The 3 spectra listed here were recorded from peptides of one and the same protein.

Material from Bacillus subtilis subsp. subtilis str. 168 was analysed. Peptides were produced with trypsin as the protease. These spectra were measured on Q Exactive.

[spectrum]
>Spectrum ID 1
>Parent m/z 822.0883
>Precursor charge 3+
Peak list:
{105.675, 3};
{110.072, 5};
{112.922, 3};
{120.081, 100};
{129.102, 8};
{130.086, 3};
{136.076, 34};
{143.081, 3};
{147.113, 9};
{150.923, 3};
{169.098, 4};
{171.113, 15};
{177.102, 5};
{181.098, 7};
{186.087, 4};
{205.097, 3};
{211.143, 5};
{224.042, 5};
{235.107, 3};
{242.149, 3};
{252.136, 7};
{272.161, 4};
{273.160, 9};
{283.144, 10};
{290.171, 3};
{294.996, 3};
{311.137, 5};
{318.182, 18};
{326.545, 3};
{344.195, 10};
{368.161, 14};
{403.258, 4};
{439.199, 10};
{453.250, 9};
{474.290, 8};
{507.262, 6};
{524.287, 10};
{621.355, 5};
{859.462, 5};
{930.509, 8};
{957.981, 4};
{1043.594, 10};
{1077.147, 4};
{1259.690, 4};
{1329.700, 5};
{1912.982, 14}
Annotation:
- F immonium, 120.081
- Y immonium, 136.076
- b3, 318.182
- b2, 171.113
- internal GFY, 368.161
- y18, 1912.982
- y9, 1043.594
- internal GFYA, 439.199
- internal FY-28, 283.144
- y1, 147.113
- y1-18, 129.102
- y4, 474.290
- y8, 930.509
- y12, 1329.700
- y5, 621.355
- H immonium, 110.072
- internal FY, 311.137
- y7, 859.462
- internal GF-28, 177.102
- internal GQ, 186.087
- y2-18, 272.161
- internal AP, 169.098
- y3, 403.258
- y2, 290.171
- internal YA, 235.107
- internal QI, 242.149
- y1-17, 130.086
- internal GF, 205.097
Putative peptide: LGFYAPTAGQEASQIATHFALE(me)K (confidence 0.90)

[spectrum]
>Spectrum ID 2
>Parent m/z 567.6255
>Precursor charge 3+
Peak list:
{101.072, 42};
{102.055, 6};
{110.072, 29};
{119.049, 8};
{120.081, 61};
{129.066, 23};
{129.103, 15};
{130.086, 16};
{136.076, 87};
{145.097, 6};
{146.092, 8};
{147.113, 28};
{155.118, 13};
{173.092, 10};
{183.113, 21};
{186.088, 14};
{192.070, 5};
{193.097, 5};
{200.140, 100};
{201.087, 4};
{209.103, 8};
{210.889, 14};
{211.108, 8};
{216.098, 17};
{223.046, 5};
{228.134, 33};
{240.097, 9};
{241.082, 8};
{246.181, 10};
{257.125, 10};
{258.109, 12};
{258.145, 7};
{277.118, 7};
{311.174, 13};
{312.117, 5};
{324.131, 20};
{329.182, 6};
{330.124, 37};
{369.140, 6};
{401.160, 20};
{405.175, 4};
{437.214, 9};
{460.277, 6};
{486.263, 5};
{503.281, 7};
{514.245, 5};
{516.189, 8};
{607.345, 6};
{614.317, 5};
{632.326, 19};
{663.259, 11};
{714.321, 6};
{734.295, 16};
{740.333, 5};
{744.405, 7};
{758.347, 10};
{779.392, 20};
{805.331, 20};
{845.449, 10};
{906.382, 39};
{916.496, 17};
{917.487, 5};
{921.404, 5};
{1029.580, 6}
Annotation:
- F immonium, 120.081
- a2, 101.072
- H immonium, 110.072
- y1, 147.113
- b2, 129.066
- y8, 916.496
- y1-17, 130.086
- y1-18, 129.103
- internal SQI-18, 311.174
- y7, 845.449
- b3, 257.125
- b3-17, 240.097
- y6, 744.405
- y2-18, 258.145
- internal SQI, 329.182
- E immonium, 102.055
- b4-17, 369.140
- y5, 607.345
- y9, 1029.580
- y4, 460.277
- y11-17^2+, 614.317
Putative peptide: AGQEASQIATHFALEK (confidence 0.99)

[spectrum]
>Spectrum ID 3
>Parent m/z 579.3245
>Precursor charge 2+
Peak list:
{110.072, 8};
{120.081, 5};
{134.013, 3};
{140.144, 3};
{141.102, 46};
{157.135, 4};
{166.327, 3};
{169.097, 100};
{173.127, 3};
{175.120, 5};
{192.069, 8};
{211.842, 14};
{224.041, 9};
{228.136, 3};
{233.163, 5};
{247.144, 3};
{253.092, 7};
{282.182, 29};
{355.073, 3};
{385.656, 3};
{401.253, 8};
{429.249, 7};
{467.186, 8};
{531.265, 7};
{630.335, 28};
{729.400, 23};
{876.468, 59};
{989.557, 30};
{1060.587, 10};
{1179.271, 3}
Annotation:
- b2, 169.097
- y7, 876.468
- a2, 141.102
- y8, 989.557
- b3, 282.182
- y5, 630.335
- y6, 729.400
- y9, 1060.587
- a4, 401.253
- b4, 429.249
- y4, 531.265
- y1, 175.120
- F immonium, 120.081
- internal VQ, 228.136
- internal FV, 247.144
Putative peptide: PAIFVVQNNR (confidence 0.99)

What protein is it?
Pyruvate dehydrogenase E1 component subunit alpha (pdhA, P21881).

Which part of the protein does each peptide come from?
LGFYAPTAGQEASQIATHFALEK (75-97), AGQEASQIATHFALEK (82-97), PAIFVVQNNR (197-206).

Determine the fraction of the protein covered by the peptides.
Of the 371 residues in the protein, the peptides cover 33, or 9%.